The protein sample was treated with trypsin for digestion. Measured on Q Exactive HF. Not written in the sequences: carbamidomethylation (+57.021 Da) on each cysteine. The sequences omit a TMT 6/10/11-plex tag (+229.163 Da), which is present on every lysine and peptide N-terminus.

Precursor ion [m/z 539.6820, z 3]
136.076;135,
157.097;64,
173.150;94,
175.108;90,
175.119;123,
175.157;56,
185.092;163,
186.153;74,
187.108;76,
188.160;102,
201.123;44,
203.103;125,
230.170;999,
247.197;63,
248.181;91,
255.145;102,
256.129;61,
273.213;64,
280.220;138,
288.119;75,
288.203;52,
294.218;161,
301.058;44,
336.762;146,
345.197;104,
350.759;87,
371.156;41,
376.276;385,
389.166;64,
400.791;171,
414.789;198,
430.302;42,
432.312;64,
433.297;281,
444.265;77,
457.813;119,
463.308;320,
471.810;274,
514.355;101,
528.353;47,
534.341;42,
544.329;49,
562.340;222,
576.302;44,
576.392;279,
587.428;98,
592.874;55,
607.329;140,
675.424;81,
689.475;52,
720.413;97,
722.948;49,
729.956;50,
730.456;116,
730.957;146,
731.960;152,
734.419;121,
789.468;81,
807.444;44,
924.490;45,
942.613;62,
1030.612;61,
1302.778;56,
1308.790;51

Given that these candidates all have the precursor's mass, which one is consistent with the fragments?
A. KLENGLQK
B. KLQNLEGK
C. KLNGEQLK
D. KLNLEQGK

Chosen: B (KLQNLEGK). Counting the matched b and y ions gives 5 for A, 14 for B, 5 for C and 7 for D.

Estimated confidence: 99%
Assignments: 230.17 (tag ion), 294.22 (b1(2+)), 350.76 (b2(2+)), 376.28 (y1), 414.79 (b3(2+)), 433.30 (y2), 471.81 (b4(2+)), 528.35 (b5(2+)), 544.33 (y3-H2O), 562.34 (y3), 587.43 (b1), 592.87 (b6(2+)), 675.42 (y4), 789.47 (y5), 942.61 (b4), 1030.61 (y7)